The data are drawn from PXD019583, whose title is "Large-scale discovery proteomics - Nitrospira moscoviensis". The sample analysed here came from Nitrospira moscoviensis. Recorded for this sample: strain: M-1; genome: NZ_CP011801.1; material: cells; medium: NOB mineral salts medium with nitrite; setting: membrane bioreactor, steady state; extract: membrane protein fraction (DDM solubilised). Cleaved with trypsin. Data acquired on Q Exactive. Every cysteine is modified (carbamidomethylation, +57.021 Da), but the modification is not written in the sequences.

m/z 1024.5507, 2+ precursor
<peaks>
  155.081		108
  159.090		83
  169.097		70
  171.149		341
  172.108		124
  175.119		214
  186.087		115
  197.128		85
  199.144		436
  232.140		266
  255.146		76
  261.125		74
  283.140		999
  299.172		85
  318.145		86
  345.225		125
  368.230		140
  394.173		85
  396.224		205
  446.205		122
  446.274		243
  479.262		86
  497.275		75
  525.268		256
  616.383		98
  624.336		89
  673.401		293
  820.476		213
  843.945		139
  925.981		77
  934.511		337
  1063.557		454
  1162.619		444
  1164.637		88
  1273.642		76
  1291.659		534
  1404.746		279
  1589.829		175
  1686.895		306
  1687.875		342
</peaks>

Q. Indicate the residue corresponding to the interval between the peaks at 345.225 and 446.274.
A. The gap comes to 101.049. The residue that fits is threonine (T), residue mass 101.048.

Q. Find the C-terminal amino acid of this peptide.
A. R, that is, arginine.

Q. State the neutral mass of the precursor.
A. In daltons, 2047.087, from (m/z − 1.00728) × 2.

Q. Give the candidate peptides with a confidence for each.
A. VVYPGQLEVENFGGITLGR - 0.99

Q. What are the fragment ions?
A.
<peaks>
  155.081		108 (internal PG)
  159.090		83 (?)
  169.097		70 (?)
  171.149		341 (a2)
  172.108		124 (?)
  175.119		214 (y1)
  186.087		115 (internal GQ)
  197.128		85 (?)
  199.144		436 (b2)
  232.140		266 (y2)
  255.146		76 (?)
  261.125		74 (internal YP)
  283.140		999 (internal PGQ)
  299.172		85 (internal GQL)
  318.145		86 (internal YPG)
  345.225		125 (y3)
  368.230		140 (?)
  394.173		85 (?)
  396.224		205 (internal PGQL)
  446.205		122 (internal YPGQ)
  446.274		243 (y4)
  479.262		86 (?)
  497.275		75 (?)
  525.268		256 (internal PGQLE)
  616.383		98 (y6)
  624.336		89 (internal PGQLEV)
  673.401		293 (y7)
  820.476		213 (y8)
  843.945		139 (y16^2)
  925.981		77 (?)
  934.511		337 (y9)
  1063.557		454 (y10)
  1162.619		444 (y11)
  1164.637		88 (?)
  1273.642		76 (y12-H2O)
  1291.659		534 (y12)
  1404.746		279 (y13)
  1589.829		175 (y15)
  1686.895		306 (y16)
  1687.875		342 (?)
</peaks>

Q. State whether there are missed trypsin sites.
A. Zero.